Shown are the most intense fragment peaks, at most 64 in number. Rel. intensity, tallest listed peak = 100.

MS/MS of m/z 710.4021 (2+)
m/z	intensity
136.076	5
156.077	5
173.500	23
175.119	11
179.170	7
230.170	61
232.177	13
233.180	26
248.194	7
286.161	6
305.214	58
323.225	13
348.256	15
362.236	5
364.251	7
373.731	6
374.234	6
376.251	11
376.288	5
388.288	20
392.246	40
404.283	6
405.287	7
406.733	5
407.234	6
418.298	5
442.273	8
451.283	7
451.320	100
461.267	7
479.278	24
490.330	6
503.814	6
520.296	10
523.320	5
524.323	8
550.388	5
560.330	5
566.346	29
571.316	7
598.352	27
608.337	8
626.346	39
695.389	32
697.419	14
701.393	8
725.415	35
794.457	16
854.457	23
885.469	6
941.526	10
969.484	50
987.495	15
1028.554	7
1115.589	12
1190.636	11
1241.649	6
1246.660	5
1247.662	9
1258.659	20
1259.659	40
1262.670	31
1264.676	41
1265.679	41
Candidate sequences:
1) (+304.21)-SSFVEDK(+304.21) (0.99)
Modified residues: a TMTpro tag on the N-terminus and a TMTpro tag on K7
Formula: C51[13C]14H104N10[15N]4O20
Mass error: -0.4 ppm
Matched intensity: 49%
Cleavages seen: 6 of 6
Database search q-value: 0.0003
Precursor neutral mass: 1418.790 Da
Annotated peaks:
305.214,intact tag
364.251,a1
392.246,b1
451.283,a2
451.320,y1
461.267,b2-H2O
479.278,b2
566.346,y2
598.352,a3
608.337,b3-H2O
626.346,b3
695.389,y3
697.419,a4
701.393,precursor-H2O++
725.415,b4
794.457,y4
854.457,b5
941.526,y5
969.484,b6
1028.554,y6

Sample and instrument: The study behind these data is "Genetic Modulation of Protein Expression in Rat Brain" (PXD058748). Sample: Rattus norvegicus. Sample details: material: whole brain. The protease used was trypsin. The fragmentation method was HCD, and the measurements were made on Orbitrap Fusion.